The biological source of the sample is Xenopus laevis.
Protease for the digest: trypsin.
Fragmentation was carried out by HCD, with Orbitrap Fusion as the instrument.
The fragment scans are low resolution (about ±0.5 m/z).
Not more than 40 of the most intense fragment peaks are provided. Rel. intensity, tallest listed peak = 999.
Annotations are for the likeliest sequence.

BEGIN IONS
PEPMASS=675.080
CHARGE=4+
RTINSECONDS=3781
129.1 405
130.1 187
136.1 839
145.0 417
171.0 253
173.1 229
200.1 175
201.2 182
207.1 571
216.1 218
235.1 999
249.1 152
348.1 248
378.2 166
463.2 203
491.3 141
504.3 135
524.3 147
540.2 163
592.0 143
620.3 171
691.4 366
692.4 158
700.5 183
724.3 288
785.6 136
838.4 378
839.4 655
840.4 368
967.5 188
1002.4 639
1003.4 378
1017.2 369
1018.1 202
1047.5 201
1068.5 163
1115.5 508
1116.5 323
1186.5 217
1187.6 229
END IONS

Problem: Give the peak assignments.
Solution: 136.1 [Y immonium] | 145.0 [b2] | 129.1 [y1-H2O] | 838.4 [y7] | 1017.2 [y18 2+] | 691.4 [y6] | 724.3 [y19 3+] | 216.1 [b3] | 1186.5 [b12] | 967.5 [y8] | 620.3 [y5] | 378.2 [y3] | 1068.5 [y9] | 692.4 [y6 iso1] | 592.0 [y10 2+] | 491.3 [y4] | 785.6 [y21 3+]

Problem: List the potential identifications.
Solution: SGAQAIHPGYGFLSENTEFAELCKK (99%)

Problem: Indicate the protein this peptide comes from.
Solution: Methylcrotonoyl-CoA carboxylase subunit alpha, mitochondrial (mccc1.S, Q6GMB7), residues 114 to 138 (shared; other genes: 1).

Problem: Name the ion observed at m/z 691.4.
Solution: At m/z 691.4: y6, corresponding to the last 6 residues (AELCKK), charge 1+.

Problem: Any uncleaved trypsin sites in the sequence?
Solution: Missed cleavage count: 1; located after K24.

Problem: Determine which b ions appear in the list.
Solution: b2, b3 and b12.